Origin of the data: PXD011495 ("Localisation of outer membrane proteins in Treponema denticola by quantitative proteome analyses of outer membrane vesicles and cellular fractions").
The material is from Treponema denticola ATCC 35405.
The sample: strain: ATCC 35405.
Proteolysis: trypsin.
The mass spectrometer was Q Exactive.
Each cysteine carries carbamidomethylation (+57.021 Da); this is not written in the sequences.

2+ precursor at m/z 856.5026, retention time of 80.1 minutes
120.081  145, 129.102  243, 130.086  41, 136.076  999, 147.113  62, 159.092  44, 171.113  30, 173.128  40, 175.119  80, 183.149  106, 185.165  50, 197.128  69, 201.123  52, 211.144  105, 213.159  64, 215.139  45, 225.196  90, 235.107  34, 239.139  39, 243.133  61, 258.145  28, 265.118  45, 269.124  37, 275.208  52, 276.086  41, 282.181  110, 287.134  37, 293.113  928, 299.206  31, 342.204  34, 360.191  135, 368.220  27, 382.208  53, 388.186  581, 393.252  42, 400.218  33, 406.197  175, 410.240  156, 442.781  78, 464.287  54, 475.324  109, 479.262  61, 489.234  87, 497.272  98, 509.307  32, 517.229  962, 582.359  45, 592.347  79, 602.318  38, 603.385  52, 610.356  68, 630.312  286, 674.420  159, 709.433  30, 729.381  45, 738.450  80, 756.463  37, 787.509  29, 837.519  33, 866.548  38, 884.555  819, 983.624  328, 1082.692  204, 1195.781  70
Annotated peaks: 129.102: y1-18; 130.086: y1-17; 136.076: Y immonium; 147.113: y1; 173.128: int SL-28; 183.149: int PI-28; 185.165: int LV-28; 197.128: a2; 201.123: int SL; 211.144: int PI; 213.159: int LV; 215.139: int EL-28; 243.133: int EL; 265.118: int YE-28; 269.124: int AQS-18; 275.208: y2; 282.181: int PIA; 287.134: int AQS; 293.113: int YE; 342.204: int ELV; 360.191: a3; 388.186: b3; 400.218: int IAQS; 406.197: int IYE; 410.240: int PIAQ; 442.781: y8^2+; 475.324: y4; 489.234: a4; 497.272: int PIAQS; 517.229: b4; 602.318: a5; 603.385: y5; 610.356: int PIAQSL; 630.312: b5; 674.420: y6; 729.381: b6; 787.509: y7; 866.548: y8-18; 884.555: y8; 983.624: y9; 1082.692: y10; 1195.781: y11
Peptide call: (pyro)-QIYELVVPIAQSLKK (very strong, 99%)
Chemical formula: C81H134N18O22; Calculated monoisotopic mass: 1710.9920 Da; Mass error: -0.8 ppm; Intensity explained: 87%; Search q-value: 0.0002; Protein match: Oligoendopeptidase F, putative (TDE_2738, Q73J38); Protein positions: 251-265; Taxon: Treponema denticola; Stretches of unproven order: Q1-Y3, S12-L13